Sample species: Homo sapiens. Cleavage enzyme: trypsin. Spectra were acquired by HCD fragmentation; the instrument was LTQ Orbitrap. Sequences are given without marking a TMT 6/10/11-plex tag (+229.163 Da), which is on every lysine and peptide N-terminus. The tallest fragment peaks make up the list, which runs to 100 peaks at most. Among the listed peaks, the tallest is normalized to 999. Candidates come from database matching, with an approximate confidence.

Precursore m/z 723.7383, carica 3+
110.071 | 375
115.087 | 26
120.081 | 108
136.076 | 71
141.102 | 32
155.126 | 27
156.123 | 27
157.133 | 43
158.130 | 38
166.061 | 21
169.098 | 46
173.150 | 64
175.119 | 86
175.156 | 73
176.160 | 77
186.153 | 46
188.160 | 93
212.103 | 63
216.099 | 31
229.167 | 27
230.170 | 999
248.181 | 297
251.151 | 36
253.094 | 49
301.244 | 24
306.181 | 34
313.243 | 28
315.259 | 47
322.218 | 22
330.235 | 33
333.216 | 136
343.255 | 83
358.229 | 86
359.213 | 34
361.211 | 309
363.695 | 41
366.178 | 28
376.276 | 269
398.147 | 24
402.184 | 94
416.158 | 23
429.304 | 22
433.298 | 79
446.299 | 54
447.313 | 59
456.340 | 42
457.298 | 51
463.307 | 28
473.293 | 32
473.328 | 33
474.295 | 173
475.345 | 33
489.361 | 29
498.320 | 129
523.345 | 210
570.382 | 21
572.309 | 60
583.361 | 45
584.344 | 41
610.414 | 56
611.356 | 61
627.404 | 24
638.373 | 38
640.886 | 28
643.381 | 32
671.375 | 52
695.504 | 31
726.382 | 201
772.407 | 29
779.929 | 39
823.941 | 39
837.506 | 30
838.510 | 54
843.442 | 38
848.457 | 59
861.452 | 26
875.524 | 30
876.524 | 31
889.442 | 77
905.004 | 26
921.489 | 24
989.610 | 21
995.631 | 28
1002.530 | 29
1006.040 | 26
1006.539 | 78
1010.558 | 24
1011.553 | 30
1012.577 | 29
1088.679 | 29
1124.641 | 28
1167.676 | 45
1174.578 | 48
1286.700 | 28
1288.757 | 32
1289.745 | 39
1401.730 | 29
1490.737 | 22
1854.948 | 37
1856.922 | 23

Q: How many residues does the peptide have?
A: The peptide is 12 residues long.

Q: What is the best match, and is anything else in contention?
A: MLHDYIGDKDFK - firm, 99%

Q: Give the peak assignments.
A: cleaved tag = 230.17, imm. H = 110.07, b1 = 361.21, y1 = 376.28, y2 = 523.35, b4 = 726.38, b2 = 474.30, a1 = 333.22, y4^2 = 498.32, imm. F = 120.08, b5 = 889.44, imm. Y = 136.08, b3 = 611.36, y10^2 = 848.46, a2 = 446.30, b8 = 1174.58, y6 = 1167.68, a3 = 583.36, b4^2 = 363.70, y6^2 = 584.34, y9^2 = 779.93, b10^2 = 823.94, y3 = 638.37, b3^2 = 306.18, b6 = 1002.53, int LHD = 366.18, y7^2 = 640.89, y4 = 995.63, a5 = 861.45, y11^2 = 905.00, int HDY = 416.16

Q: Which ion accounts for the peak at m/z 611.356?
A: That peak, m/z 611.356, is b3: the first 3 residues (MLH), charge 1+.